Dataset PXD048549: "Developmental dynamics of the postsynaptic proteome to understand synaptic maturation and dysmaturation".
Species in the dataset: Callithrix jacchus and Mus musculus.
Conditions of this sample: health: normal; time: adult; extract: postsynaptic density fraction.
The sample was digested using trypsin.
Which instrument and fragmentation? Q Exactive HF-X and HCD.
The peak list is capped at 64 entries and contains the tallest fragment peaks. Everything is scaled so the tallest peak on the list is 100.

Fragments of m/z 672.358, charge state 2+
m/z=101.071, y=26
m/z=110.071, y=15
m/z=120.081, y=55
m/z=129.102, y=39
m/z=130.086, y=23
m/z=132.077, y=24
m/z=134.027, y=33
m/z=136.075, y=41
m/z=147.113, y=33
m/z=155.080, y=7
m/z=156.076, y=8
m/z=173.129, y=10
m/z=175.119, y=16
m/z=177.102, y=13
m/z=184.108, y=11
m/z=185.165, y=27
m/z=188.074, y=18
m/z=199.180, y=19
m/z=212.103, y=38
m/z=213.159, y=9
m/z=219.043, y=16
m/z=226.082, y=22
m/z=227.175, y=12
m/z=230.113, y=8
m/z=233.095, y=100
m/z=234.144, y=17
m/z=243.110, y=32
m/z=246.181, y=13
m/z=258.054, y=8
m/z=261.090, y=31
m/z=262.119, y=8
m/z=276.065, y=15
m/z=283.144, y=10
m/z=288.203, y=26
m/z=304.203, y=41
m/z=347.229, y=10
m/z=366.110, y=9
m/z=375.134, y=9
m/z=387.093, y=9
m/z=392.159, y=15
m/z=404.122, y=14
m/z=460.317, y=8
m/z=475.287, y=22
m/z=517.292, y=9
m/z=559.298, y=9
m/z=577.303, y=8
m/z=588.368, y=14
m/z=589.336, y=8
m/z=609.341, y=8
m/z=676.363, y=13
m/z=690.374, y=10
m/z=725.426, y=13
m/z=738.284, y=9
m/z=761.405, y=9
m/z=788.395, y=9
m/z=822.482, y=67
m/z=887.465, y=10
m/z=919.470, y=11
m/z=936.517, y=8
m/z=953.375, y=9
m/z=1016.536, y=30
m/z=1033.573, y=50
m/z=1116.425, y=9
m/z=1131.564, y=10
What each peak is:
- y1 +R, 175.12
- y2 +L, 288.20
- y5 +SVD, 589.34
- y6 +T, 690.37
- y7 +A, 761.41
- y9 +GT, 919.47
- y10 +P, 1016.54
- y11 +D, 1131.56
- b2 +VI, 213.16
- a2, 185.17
Rank 1: VIDPGTATSVDLR
Probability correct: 0.90
PTMs: none
Chemical formula: C57H98N16O21
Calculated mass: 1342.7092 Da
Matched intensity: 13%
Bonds covered: 8 of 12
Protein match: T-complex protein 1 subunit delta (CCT4, F7A7J9)
Residues: 194-206
Species: Callithrix jacchus
Order not fixed by the main ion series: V1-I2, G5-T6, S9-D11